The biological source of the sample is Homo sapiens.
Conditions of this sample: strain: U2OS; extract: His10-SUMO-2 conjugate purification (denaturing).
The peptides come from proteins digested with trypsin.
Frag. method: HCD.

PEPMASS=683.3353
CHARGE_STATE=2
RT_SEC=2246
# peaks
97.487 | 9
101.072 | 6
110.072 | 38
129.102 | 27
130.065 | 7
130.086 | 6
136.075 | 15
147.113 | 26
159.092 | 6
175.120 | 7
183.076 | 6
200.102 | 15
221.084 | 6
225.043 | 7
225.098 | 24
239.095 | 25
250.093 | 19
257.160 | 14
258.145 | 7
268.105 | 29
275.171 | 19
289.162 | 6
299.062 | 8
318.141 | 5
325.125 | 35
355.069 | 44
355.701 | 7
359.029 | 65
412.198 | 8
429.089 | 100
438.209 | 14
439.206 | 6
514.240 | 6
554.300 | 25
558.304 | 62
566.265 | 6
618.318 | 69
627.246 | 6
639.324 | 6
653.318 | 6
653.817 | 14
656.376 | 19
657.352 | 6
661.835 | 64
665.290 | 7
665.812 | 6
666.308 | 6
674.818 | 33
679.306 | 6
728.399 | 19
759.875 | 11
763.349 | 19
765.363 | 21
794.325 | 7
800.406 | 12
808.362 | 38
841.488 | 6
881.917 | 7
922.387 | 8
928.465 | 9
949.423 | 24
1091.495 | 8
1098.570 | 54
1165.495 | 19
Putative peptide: [Carbamyl]-SHGLQNQPWQK, almost certain
Mass error: -1.8 ppm; Backbone bonds with an ion: 8 of 10; Protein: Transcriptional repressor NF-X1 (NFX1, Q12986); Organism: Homo sapiens; Precursor neutral mass: 1364.656 Da
Peak identities: [(618.318, "y10++"), (558.304, "y4+"), (1098.570, "y9+"), (808.362, "b7+"), (110.072, "immonium H"), (325.125, "b3+"), (674.818, "p-NH3++"), (268.105, "b2+"), (129.102, "y1-H2O+"), (147.113, "y1+"), (250.093, "b2-H2O+"), (275.171, "y2+"), (257.160, "y2-H2O+"), (438.209, "b4+"), (800.406, "y6+"), (928.465, "y7+"), (1091.495, "b9+"), (412.198, "int. QPW"), (258.145, "y2-NH3+"), (130.086, "y1-NH3+"), (101.072, "immonium Q"), (566.265, "b5+"), (159.092, "immonium W")]